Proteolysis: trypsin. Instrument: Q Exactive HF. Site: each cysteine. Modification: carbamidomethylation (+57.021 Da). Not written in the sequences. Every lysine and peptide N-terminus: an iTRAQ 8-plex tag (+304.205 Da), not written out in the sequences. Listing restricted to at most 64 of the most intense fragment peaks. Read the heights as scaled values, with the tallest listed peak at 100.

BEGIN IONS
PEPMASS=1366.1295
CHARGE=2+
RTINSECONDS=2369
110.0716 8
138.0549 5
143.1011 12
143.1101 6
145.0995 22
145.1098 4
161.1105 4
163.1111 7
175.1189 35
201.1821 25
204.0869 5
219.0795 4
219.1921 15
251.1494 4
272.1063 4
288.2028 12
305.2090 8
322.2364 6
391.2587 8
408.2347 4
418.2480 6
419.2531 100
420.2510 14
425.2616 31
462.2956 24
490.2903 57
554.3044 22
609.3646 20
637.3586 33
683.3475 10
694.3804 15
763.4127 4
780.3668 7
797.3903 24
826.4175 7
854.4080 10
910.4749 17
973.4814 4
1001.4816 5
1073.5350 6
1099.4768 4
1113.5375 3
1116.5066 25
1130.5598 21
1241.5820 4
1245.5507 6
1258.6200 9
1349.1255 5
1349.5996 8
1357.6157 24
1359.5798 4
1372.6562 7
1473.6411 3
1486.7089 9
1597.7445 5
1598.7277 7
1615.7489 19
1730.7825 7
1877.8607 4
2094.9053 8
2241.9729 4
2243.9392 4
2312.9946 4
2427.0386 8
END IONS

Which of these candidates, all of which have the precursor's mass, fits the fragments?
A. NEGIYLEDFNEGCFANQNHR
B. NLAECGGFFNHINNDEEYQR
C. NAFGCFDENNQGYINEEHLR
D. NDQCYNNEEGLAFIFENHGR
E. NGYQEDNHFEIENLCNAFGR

Choice C, NAFGCFDENNQGYINEEHLR.

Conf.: 0.99
Assigned peaks: {"y1": 175.1189, "y2": 288.2028, "y3": 425.2616, "y4": 554.3044, "y5": 683.3475, "y6": 797.3903, "y7": 910.4749, "y8": 1073.5350, "y9": 1130.5598, "y10": 1258.6200, "y11": 1372.6562, "y12": 1486.7089, "y13": 1615.7489, "y14": 1730.7825, "y15": 1877.8607, "y17": 2094.9053, "y18": 2241.9729, "y19": 2312.9946, "b1": 419.2531, "b2": 490.2903, "b3": 637.3586, "b4": 694.3804, "b5": 854.4080, "b6": 1001.4816, "b7": 1116.5066, "b8": 1245.5507, "b9": 1359.5798, "b10": 1473.6411, "y3-NH3": 408.2347, "y6-NH3": 780.3668, "y9-NH3": 1113.5375, "y10-NH3": 1241.5820, "y13-H2O": 1597.7445, "y13-NH3": 1598.7277, "b7-NH3": 1099.4768, "b18-NH3": 2427.0386, "a1": 391.2587, "a2": 462.2956, "a3": 609.3646, "a5": 826.4175, "a6": 973.4814, "precursor-NH3^2": 1357.6157, "internal HL": 251.1494, "immonium H": 110.0716}